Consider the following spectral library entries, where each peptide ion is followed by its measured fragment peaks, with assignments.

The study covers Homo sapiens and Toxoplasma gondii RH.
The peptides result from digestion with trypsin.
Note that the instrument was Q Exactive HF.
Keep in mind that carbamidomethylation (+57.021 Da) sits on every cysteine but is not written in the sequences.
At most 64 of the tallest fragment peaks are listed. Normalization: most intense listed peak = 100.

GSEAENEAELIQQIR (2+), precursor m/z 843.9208
(120.081, 3)
(175.119, 5) <y1>
(256.093, 4) <b3-18>
(258.146, 3)
(274.103, 8) <b3>
(315.153, 5)
(416.265, 4) <y3>
(438.238, 13)
(515.200, 3)
(544.323, 25) <y4>
(561.292, 3)
(566.272, 3)
(625.310, 4)
(645.309, 3)
(657.409, 23) <y5>
(659.316, 4)
(662.301, 3)
(679.328, 3)
(695.377, 9)
(732.377, 12)
(742.331, 3)
(749.363, 9)
(752.394, 40)
(770.489, 35) <y6>
(784.364, 7)
(792.375, 8)
(799.372, 9)
(807.390, 4)
(828.409, 4)
(838.359, 5)
(847.413, 11)
(855.402, 8)
(881.479, 13)
(899.519, 77) <y7>
(904.455, 5)
(909.447, 4)
(912.449, 5)
(916.424, 4)
(922.450, 5)
(939.503, 22)
(958.508, 39)
(966.463, 13)
(970.573, 100) <y8>
(976.445, 16)
(986.455, 5)
(996.453, 7)
(1012.481, 6)
(1014.462, 14)
(1025.496, 6)
(1028.506, 20)
(1031.483, 13)
(1082.562, 9)
(1086.549, 12)
(1099.612, 47) <y9>
(1107.488, 22)
(1113.536, 24)
(1123.586, 14)
(1131.563, 14)
(1187.585, 9)
(1213.655, 97) <y10>
(1227.574, 16)
(1317.625, 25)
(1342.696, 56) <y11>
(1413.726, 22) <y12>
Reliability: 0.99

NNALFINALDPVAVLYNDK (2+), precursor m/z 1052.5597
(120.081, 3) <immonium F>
(129.103, 1) <y1-18>
(136.076, 2) <immonium Y>
(175.119, 2)
(185.166, 1)
(197.129, 2) <internal-PV>
(199.181, 1)
(201.124, 1)
(210.026, 1)
(211.144, 1)
(212.067, 2) <b2-17>
(216.096, 1)
(226.119, 1)
(229.095, 10) <b2>
(233.166, 2)
(243.136, 1)
(249.055, 1)
(254.151, 1)
(268.166, 3) <internal-PVA>
(283.105, 3) <b3-17>
(298.140, 3)
(300.131, 23) <b3>
(320.128, 2)
(339.240, 2)
(346.182, 3)
(367.236, 5) <internal-PVAV>
(376.186, 5) <y3>
(387.177, 3)
(396.192, 7) <b4-17>
(413.214, 10) <b4>
(473.243, 5)
(498.235, 4)
(515.260, 5)
(539.252, 16) <y4>
(543.258, 9) <b5-17>
(545.218, 5)
(560.291, 9) <b5>
(566.810, 5)
(652.333, 32) <y5>
(822.437, 14) <y7>
(861.374, 11)
(1018.557, 100) <y9>
(1054.534, 27)
(1134.589, 21)
(1247.651, 26)
(1431.749, 35) <y13>
Reliability: 0.99

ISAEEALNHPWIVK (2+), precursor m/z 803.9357
(120.081, 7)
(129.102, 8) <y1-18>
(147.113, 9) <y1>
(201.124, 8) <b2>
(246.182, 9) <y2>
(249.151, 8)
(254.150, 11) <b3-18>
(284.139, 7) <internal-PW>
(330.132, 8) <internal-AEE>
(397.225, 16) <internal-PWI>
(403.229, 9)
(545.347, 7) <y4>
(564.265, 27)
(601.286, 12) <b6>
(611.305, 8)
(618.097, 13)
(642.399, 100) <y5>
(647.327, 10)
(658.318, 13)
(677.345, 16)
(689.367, 12)
(694.313, 9)
(719.364, 22)
(736.244, 17)
(737.371, 7)
(740.881, 7)
(747.390, 13) <y13(2+)>
(761.436, 30)
(765.351, 15)
(777.389, 9)
(779.349, 11)
(782.417, 9)
(786.412, 10)
(790.365, 14)
(824.410, 36)
(832.445, 18)
(835.406, 12)
(852.400, 22)
(859.448, 20)
(861.423, 26)
(864.393, 11)
(878.438, 41)
(893.497, 41) <y7>
(920.474, 29)
(931.518, 10)
(937.461, 19)
(943.469, 10)
(955.461, 24)
(961.490, 10)
(965.472, 36) <b9>
(988.510, 33)
(991.523, 12)
(1006.577, 46) <y8>
(1060.537, 18)
(1077.630, 76) <y9>
(1087.561, 20)
(1163.564, 21)
(1188.620, 40)
(1206.652, 79) <y10>
(1220.594, 17)
(1248.595, 38) <b11>
(1326.575, 20)
(1335.708, 64) <y11>
(1493.754, 29) <y13>
Reliability: 0.99

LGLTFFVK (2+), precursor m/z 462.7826
(110.072, 6)
(120.081, 14) <immonium F>
(129.103, 9) <y1-18>
(130.087, 5) <y1-17>
(136.076, 5)
(143.118, 3) <a2>
(147.113, 10) <y1>
(171.114, 5) <b2>
(175.119, 6)
(183.150, 18)
(185.165, 5)
(199.181, 4)
(207.113, 3)
(211.145, 34)
(221.128, 4)
(227.176, 5)
(246.182, 19) <y2>
(249.124, 6)
(251.151, 6)
(254.151, 4) <internal-GLT-18>
(258.099, 8)
(267.150, 3)
(272.162, 5) <internal-GLT>
(275.125, 39)
(279.145, 3)
(295.146, 6)
(324.229, 49)
(327.198, 6)
(342.204, 3)
(344.196, 5)
(359.030, 5)
(359.265, 14)
(370.199, 76)
(388.210, 49)
(393.253, 19) <y3>
(395.302, 9)
(396.194, 13) <internal-TFF>
(401.219, 8)
(405.227, 3)
(419.232, 5) <internal-GLTF>
(423.297, 12)
(428.230, 4)
(431.239, 3)
(437.309, 4)
(450.260, 3)
(456.273, 5)
(473.352, 9)
(538.302, 9)
(540.318, 23) <y4>
(548.289, 6)
(566.304, 8)
(568.300, 43)
(569.402, 70)
(586.309, 28)
(641.369, 31) <y5>
(656.358, 9)
(672.406, 11)
(681.379, 13)
(699.395, 26)
(713.365, 6)
(754.446, 12) <y6>
(769.398, 6)
(785.440, 9)
(811.471, 100) <y7>
Reliability: 0.99

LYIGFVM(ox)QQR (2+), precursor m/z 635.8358
(120.081, 2) <immonium F>
(129.102, 1)
(136.076, 6) <immonium Y>
(175.119, 3) <y1>
(199.181, 2)
(249.160, 18) <a2>
(277.154, 12) <b2>
(303.176, 1) <y2>
(318.182, 2) <internal-IGF>
(409.220, 3)
(414.209, 2) <y3-17>
(431.234, 4) <y3>
(514.274, 6) <y4-64>
(561.242, 1) <y4-17>
(578.273, 12) <y4>
(595.289, 3)
(600.882, 1)
(613.343, 13) <y5-64>
(653.305, 2)
(677.342, 13) <y5>
(732.374, 2)
(758.349, 13)
(760.411, 18) <y6-64>
(800.407, 5)
(806.411, 3)
(817.433, 100) <y7-64>
(824.410, 9) <y6>
(871.427, 4)
(881.432, 69) <y7>
(907.460, 6)
(930.517, 73) <y8-64>
(942.467, 5)
(994.513, 32) <y8>
(1043.514, 20)
(1093.573, 10)
Reliability: 0.99

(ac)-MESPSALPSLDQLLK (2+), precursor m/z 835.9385
(120.081, 4)
(174.059, 2) <b1>
(238.119, 3) <internal-PSA-18>
(256.130, 4) <internal-PSA>
(258.109, 3)
(318.183, 2)
(325.151, 2)
(341.220, 3)
(344.198, 2)
(357.175, 3) <internal-LDQ>
(369.213, 1) <internal-PSAL>
(372.123, 2) <b3-18>
(389.215, 1)
(390.134, 5) <b3>
(406.231, 3)
(413.206, 3) <internal-PSLD>
(418.246, 3)
(430.229, 2)
(446.242, 2)
(484.315, 1) <y4-17>
(501.340, 2) <y4>
(523.250, 2)
(531.328, 2)
(535.283, 2)
(541.265, 3) <internal-PSLDQ>
(553.300, 6)
(556.206, 2) <b5-18>
(602.330, 2)
(616.366, 3) <y5>
(622.326, 3)
(626.349, 3)
(627.242, 1) <b6-18>
(636.328, 4)
(640.332, 12)
(641.327, 5)
(650.360, 2)
(654.346, 10) <internal-PSLDQL>
(707.333, 1)
(725.387, 2)
(739.435, 2)
(750.396, 2)
(754.414, 6)
(767.436, 8)
(772.461, 3)
(779.394, 2)
(782.413, 2)
(788.430, 2)
(816.481, 3) <y7>
(882.451, 9)
(895.525, 4) <y8-18>
(913.539, 100) <y8>
(919.421, 4)
(951.465, 8)
(977.504, 14)
(993.501, 11)
(1011.521, 22)
(1016.480, 5)
(1026.616, 14) <y9>
(1091.538, 9)
(1095.678, 14)
(1110.584, 22)
(1159.676, 13)
(1254.605, 12)
(1281.730, 41) <y12>
Reliability: 0.99